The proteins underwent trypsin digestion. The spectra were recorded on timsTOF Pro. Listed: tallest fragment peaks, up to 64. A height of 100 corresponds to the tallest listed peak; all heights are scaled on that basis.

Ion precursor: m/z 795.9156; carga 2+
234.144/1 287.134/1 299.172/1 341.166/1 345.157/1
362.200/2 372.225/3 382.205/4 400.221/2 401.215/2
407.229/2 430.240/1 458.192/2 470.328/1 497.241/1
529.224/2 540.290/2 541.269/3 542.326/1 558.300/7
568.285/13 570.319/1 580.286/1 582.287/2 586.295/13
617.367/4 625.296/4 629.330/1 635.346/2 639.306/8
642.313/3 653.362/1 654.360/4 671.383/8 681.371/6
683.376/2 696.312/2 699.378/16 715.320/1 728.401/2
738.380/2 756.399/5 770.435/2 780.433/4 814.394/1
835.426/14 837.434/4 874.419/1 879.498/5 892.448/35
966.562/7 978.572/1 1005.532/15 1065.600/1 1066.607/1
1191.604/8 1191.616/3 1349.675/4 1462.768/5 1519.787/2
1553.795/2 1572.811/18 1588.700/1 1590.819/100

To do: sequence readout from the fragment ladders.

In neutral form, the 2+ precursor at m/z 795.9156 has a mass of 1589.817 Da.

Series: y; read from: C-terminus; start: water plus a proton (19.018):
y2 234.144: +215.126 = a gap that fits K + S (order open)
y ion 362.200: +128.056 = a gap that fits Q, or A + G (order open)
y ion 582.287: +220.087 = a gap that fits G + Y (order open)
y ion 639.306: +57.019 = G
y ion 738.380: +99.074 = V
y ion 835.426: +97.046 = P
y ion 892.448: +57.022 = G
y ion 1005.532: +113.084 = L/I
y ion 1191.616: +186.084 = W
y ion 1349.675: +158.059 = a gap that fits A + S, or G + T (order open)
y ion 1462.768: +113.093 = L/I
y ion 1519.787: +57.019 = G
Beyond the last y ion, up to the whole peptide (MH+): 71.04 = A

From the N-terminus, the b series, with one proton (1.007) as its origin:
b ion 299.172: +298.165 = an unresolved gap
b ion 400.221: +101.049 = T
b ion 586.295: +186.074 = W
b ion 699.378: +113.083 = L/I
b ion 756.399: +57.021 = G

Joining the ladders at b 299.172 and y 1349.675: 57.02 = G

From these steps alone: AGLGTWLGPVG[gap 220.087][gap 128.056][gap 215.126]. L stands for leucine or isoleucine, which have the same mass.

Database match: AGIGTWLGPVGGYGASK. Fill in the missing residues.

GY weighs 220.085, for the gap of 220.087.
GA weighs 128.059, for the gap of 128.056.
SK weighs 215.127, for the gap of 215.126.
The peptide's calculated mass is 1589.820 Da.

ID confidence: 99%
Fragment ions:
234.144: y2
299.172: b4
345.157: internal-GTW
362.200: y4
372.225: a5
382.205: b5-H2O
400.221: b5
401.215: internal-TWL
558.300: a6
568.285: b6-H2O
582.287: y6
586.295: b6
639.306: y7
671.383: a7
681.371: b7-H2O
699.378: b7
728.401: a8
738.380: y8
756.399: b8
835.426: y9
892.448: y10
1005.532: y11
1191.616: y12
1349.675: y14
1462.768: y15
1519.787: y16
1590.819: precursor
Likely co-fragmented peptide: YFSNLPVQGDPLLK [z=2] - y4 470.328, b5 625.296, y7 770.435, y9 966.562